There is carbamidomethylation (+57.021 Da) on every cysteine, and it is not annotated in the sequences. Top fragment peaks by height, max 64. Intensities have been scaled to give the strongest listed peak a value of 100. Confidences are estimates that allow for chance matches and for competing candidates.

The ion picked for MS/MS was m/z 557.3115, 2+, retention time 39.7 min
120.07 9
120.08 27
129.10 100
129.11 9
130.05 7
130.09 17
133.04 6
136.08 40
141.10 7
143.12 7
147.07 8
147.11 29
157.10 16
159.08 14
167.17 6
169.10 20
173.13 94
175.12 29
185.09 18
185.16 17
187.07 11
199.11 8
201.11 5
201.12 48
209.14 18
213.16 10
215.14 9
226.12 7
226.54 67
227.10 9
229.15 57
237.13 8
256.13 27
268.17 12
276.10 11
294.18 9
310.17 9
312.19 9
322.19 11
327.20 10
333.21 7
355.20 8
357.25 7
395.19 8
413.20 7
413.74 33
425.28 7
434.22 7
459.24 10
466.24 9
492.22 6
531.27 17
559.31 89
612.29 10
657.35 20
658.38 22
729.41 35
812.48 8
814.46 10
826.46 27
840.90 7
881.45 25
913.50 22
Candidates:
  SISPAVPESVK (prob. 0.99)
Mods: none; Calculated mass: 1112.6077 Da; Precursor error: +0.6 ppm; Share of listed intensity explained: 51%; Bonds covered: 7 of 10; From protein: Glycoside hydrolase (CBS1_09440, A0ABX5QUG4); Neutral mass: 1112.608 Da; Cleavage: one end was not made by the enzyme
Annotated peaks: y1-H2O (129.10); a2 (173.13); y5 (559.31); y2-NH3 (229.15); b2 (201.12); y7 (729.41); y8++ (413.74); y1 (147.11); y8 (826.46); SPA internal (256.13); y9 (913.50); y6 (658.38); y1-NH3 (130.09); PAV internal (268.17); SPAV internal (355.20); y3 (333.21); VPES internal (413.20)

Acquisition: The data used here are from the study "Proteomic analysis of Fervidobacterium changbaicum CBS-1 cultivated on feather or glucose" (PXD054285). Species: Fervidobacterium changbaicum. Experimental condition: strain: CBS-1; genome: CP026721. The enzyme used for digestion was trypsin. MS instrument: Orbitrap Exploris 480.